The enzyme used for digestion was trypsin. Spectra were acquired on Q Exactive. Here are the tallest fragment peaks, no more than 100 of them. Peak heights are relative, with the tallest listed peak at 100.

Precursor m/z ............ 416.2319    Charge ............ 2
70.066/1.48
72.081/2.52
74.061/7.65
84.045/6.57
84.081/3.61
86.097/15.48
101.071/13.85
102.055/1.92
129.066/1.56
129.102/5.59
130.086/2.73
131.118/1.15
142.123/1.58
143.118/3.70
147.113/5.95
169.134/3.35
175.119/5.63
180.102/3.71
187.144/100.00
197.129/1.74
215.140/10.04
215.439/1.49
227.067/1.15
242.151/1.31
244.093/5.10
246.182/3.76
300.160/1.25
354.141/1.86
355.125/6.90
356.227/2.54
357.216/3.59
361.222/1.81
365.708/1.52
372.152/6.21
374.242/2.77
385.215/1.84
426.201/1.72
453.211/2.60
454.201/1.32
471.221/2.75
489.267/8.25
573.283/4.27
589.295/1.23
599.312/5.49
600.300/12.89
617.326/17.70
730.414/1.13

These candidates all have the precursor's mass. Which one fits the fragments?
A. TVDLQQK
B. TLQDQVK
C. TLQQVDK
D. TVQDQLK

Final answer: B, TLQDQVK. Matched b and y ions stand at 3 for A, 8 for B, 6 for C and 3 for D.

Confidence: confident
Ion assignments: 147.11 (y1) | 246.18 (y2) | 374.24 (y3) | 489.27 (y4) | 617.33 (y5) | 730.41 (y6) | 365.71 (y6(2+)) | 215.14 (b2) | 129.10 (y1-H2O) | 130.09 (y1-NH3) | 356.23 (y3-H2O) | 357.22 (y3-NH3) | 599.31 (y5-H2O) | 600.30 (y5-NH3) | 300.16 (y5-H2O(2+)) | 197.13 (b2-H2O) | 74.06 (a1) | 187.14 (a2) | 242.15 (internal-LQ) | 244.09 (internal-QD) | 372.15 (internal-QDQ) | 471.22 (internal-QDQV) | 72.08 (imm. V) | 84.05 (imm. Q-NH3) | 84.08 (imm. K-NH3) | 86.10 (imm. L/I) | 101.07 (imm. Q)